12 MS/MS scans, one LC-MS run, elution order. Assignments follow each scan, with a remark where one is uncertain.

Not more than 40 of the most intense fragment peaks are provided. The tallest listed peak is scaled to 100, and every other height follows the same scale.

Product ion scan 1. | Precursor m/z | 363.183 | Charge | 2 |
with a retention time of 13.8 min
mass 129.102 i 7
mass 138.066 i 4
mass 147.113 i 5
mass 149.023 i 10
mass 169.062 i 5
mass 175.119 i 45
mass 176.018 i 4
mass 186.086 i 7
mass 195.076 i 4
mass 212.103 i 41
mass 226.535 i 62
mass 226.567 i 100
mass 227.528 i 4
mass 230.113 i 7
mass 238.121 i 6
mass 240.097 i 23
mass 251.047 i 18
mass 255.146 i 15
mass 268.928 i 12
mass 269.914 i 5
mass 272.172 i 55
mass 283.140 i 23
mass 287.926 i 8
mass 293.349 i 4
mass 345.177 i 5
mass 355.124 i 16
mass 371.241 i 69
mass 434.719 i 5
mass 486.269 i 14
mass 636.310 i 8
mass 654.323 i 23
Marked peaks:
175.119,y1
272.172,y2
371.241,y3
486.269,y4
654.323,y6
169.062,b2
240.097,b3
355.124,b4
255.146,y2-NH3
636.310,y6-H2O
212.103,a3
Proposed peptide: AN(-17.03)ADVPR
Estimated confidence: moderate, 70%

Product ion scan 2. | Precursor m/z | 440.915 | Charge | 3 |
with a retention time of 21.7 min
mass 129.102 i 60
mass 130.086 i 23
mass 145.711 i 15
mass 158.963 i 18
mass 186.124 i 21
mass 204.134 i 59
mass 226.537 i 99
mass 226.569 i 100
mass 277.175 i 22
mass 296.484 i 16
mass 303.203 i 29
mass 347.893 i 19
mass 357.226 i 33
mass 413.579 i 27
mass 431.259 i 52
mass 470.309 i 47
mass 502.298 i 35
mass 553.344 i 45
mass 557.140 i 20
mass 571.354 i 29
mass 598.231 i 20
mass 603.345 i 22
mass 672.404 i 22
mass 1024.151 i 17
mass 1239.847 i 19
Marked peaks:
204.134,y2
303.203,y3
431.259,y5
502.298,y6
603.345,y7
357.226,b3
470.309,b4
571.354,b5
129.102,y1-H2O
130.086,y1-NH3
186.124,y2-H2O
553.344,b5-H2O
277.175,b5-H2O(2+)
Proposed peptide: RVTITM(+15.99)TAGAVGK
Estimated confidence: very strong, 99%

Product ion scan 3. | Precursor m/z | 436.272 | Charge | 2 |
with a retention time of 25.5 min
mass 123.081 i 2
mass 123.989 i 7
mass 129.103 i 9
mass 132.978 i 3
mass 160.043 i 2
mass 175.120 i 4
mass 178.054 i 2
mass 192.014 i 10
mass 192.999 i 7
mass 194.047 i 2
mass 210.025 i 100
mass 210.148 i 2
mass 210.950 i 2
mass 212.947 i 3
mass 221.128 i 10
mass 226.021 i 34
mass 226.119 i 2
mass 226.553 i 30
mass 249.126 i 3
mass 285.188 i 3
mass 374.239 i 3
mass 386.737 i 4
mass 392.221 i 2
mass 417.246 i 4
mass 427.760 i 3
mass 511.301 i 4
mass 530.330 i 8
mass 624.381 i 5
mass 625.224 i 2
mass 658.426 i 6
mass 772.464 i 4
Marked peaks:
175.120,y1
417.246,y3
530.330,y4
658.426,y5
772.464,y6
386.737,y6(2+)
427.760,parent-NH3(2+)
Proposed peptide: VNKLLER
Estimated confidence: strong, 90%

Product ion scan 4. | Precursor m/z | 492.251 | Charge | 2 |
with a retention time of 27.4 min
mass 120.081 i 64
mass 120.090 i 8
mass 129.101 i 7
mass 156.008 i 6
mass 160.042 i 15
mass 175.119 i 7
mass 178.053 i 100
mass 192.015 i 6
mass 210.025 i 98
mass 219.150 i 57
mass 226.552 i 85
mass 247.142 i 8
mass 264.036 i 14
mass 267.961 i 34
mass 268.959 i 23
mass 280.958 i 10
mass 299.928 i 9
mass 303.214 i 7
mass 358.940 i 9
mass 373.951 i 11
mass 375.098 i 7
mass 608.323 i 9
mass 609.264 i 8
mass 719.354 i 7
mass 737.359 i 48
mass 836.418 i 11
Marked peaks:
303.214,y2
608.323,y4
737.359,y5
836.418,y6
247.142,b2
129.101,y1-H2O
719.354,y5-H2O
219.150,a2
120.081,F immonium
Proposed peptide: FVEW(+3.99)DRK
Estimated confidence: strong, 85%

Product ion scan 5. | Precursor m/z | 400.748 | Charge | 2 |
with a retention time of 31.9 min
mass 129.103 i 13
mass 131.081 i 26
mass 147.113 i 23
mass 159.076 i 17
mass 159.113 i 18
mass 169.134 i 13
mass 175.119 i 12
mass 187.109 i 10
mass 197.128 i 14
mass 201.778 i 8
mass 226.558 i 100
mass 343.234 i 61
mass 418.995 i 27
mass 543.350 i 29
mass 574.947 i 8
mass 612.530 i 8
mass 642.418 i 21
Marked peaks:
147.113,y1
343.234,y3
543.350,y5
642.418,y6
159.076,b2
129.103,y1-H2O
131.081,a2
159.113,int. SV-CO
169.134,int. PV-CO
187.109,int. SV
197.128,int. PV
Proposed peptide: ASVSIPVK
Estimated confidence: strong, 95%

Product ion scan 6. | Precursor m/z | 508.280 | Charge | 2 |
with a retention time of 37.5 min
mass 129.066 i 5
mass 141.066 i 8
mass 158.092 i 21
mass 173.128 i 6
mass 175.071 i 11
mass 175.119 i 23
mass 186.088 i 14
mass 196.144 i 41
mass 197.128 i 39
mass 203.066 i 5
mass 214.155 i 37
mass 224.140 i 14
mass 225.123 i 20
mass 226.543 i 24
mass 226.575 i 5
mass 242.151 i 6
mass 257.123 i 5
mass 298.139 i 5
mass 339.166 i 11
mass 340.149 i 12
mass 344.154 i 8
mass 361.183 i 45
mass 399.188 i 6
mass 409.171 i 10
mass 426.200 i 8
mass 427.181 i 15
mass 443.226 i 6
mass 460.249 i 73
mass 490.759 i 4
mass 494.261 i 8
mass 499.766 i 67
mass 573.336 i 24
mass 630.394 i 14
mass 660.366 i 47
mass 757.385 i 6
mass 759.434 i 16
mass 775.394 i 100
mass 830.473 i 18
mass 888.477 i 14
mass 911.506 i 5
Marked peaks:
175.119,y1
630.394,y6
759.434,y7
830.473,y8
186.088,b2
257.123,b3
158.092,a2
499.766,parent-NH3(2+)
Proposed peptide: NAAEGILTAR
Estimated confidence: moderate, 75%

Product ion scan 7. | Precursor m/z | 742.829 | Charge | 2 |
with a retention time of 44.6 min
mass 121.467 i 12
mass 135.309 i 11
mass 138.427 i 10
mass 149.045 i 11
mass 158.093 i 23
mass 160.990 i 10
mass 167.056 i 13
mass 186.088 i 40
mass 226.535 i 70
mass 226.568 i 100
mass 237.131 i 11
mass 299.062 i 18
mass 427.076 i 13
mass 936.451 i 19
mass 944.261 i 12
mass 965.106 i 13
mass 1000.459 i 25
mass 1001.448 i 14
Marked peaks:
1000.459,y8
186.088,b2
936.451,y8-CH4SO
158.093,a2
Proposed peptide: NAGQNPTMM(+15.99)DVYK
Estimated confidence: very weak, 30%
Next best: NAGQNPTM(+15.99)MDVYK (very weak, 30%)
The doubt is over which residue is modified.

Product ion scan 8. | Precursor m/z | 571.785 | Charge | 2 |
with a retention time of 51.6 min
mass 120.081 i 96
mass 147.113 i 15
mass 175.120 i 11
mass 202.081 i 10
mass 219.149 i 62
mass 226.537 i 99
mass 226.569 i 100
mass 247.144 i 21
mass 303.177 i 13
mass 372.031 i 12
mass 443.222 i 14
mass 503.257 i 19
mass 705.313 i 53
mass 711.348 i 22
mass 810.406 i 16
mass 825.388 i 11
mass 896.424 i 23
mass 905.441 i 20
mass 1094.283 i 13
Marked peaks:
147.113,y1
711.348,y5
825.388,y6
896.424,y7
247.144,b2
219.149,a2
120.081,F immonium
Proposed peptide: FVANPNYW(+3.99)K
Estimated confidence: strong, 85%

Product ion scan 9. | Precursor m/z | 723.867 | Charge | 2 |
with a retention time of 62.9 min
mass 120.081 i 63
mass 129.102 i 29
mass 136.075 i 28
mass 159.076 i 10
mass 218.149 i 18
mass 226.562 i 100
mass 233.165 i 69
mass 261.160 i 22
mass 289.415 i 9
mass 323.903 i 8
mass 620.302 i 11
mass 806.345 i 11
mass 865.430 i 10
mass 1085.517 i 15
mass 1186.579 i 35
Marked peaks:
218.149,y2
865.430,y7
1085.517,y9
1186.579,y10
261.160,b2
233.165,a2
159.076,int. TG
120.081,F immonium
136.075,Y immonium
Proposed peptide: FLTGYDQQLYKA
Estimated confidence: strong, 90%

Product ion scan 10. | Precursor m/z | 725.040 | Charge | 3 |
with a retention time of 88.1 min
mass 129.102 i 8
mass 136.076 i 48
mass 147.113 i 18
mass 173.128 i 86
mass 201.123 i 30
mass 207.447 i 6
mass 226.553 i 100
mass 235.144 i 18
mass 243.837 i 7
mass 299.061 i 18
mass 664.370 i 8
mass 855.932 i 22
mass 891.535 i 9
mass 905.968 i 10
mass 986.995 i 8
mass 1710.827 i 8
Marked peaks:
147.113,y1
173.128,y3(2+)
664.370,y6
891.535,y8
1710.827,y15
855.932,y15(2+)
986.995,y17(2+)
201.123,b2
129.102,y1-H2O
136.076,Y immonium
Proposed peptide: SIYVDEEEGFLKVGDFVVK
Estimated confidence: strong, 90%

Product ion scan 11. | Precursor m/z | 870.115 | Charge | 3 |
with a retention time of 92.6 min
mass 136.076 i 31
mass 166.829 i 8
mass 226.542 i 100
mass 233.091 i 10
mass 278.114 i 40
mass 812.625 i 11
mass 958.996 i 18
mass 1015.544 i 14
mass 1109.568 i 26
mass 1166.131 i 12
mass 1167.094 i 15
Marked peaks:
958.996,y17(2+)
1015.544,y18(2+)
1109.568,y20(2+)
1166.131,y21(2+)
278.114,b2
136.076,Y immonium
Proposed peptide: YNISTISDIERFPIIEVDN(+0.98)GGVR
Estimated confidence: weak, 45%

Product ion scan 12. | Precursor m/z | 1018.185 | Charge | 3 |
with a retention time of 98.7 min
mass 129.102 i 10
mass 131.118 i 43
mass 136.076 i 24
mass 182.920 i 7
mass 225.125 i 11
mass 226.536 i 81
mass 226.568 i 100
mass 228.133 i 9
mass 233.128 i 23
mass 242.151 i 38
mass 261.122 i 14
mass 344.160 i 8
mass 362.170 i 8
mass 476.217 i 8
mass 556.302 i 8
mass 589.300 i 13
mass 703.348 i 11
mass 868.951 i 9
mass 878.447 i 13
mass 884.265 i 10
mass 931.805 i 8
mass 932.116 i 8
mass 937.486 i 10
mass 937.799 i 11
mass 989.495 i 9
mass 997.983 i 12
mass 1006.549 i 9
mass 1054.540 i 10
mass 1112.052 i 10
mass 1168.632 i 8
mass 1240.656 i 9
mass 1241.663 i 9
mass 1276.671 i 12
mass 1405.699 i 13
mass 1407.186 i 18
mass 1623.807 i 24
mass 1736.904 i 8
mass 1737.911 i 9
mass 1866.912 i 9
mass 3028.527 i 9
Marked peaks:
878.447,y8
1006.549,y9
1240.656,y11
1623.807,y14
1736.904,y15
868.951,y15(2+)
997.983,y17(2+)
1054.540,y18(2+)
1405.699,y24(2+)
242.151,b2
129.102,y1-H2O
989.495,y17-NH3(2+)
225.125,b2-NH3
344.160,int. PYT-H2O
362.170,int. PYT
476.217,int. PYTN
589.300,int. PYTNL
136.076,Y immonium
1241.663,y11 M+1
1737.911,y15 M+1
Proposed peptide: LQPYTNLNLEEIGYYSFKEGEIFGVK picked at isotope +1
Estimated confidence: strong, 90%

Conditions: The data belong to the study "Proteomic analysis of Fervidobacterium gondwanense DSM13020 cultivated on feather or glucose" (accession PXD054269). Sample origin: Fervidobacterium gondwanense DSM 13020. Sample conditions: strain: DSM 13020; genome: CP126501. The enzyme used for digestion was trypsin. Acquisition instrument: Orbitrap Exploris 480.